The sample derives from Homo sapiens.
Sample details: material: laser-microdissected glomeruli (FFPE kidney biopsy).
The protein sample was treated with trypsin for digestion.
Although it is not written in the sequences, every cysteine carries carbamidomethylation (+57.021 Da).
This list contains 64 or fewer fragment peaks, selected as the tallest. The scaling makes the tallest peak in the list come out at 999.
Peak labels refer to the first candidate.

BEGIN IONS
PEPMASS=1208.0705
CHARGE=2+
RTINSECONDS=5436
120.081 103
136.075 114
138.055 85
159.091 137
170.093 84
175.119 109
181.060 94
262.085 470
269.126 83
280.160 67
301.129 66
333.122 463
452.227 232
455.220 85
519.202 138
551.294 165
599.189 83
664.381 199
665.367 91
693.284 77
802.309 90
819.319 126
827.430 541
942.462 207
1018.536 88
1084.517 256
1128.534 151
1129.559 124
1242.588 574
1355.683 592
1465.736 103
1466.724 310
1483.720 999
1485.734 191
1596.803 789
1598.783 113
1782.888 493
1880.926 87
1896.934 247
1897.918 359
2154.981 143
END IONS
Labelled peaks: 452.227: y3 +NRY, 551.294: y4 +V, 664.381: y5 +L, 827.430: y6 +Y, 942.462: y7 +D, 1128.534: y8 +W, 1242.588: y9 +N, 1355.683: y10 +L, 1483.720: y11 +Q, 1596.803: y12 +I, 1782.888: y13 +W, 1896.934: y14 +N, 262.085: b2 +NM[Oxidation], 333.122: b3 +A, 519.202: b4 +W, 819.319: b6 +NW, 1465.736: y11-H2O, 1466.724: y11-NH3, 269.126: b3-CH4SO, 802.309: b6-NH3, 301.129: int WN, 136.075: imm(Y), 159.091: imm(W)
Leading candidate: NM[Oxidation]AWNWIQLNWDYLVNRY (99%)
Mods: oxidation on M2 | Error: -0.1 ppm | Matched intensity: 76% | Backbone bonds with an ion: 14 of 17 | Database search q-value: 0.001 | Protein's organism: Homo sapiens | Termini: one end was not made by the enzyme | Order not shown by the fragments: N1-M2, N16-Y18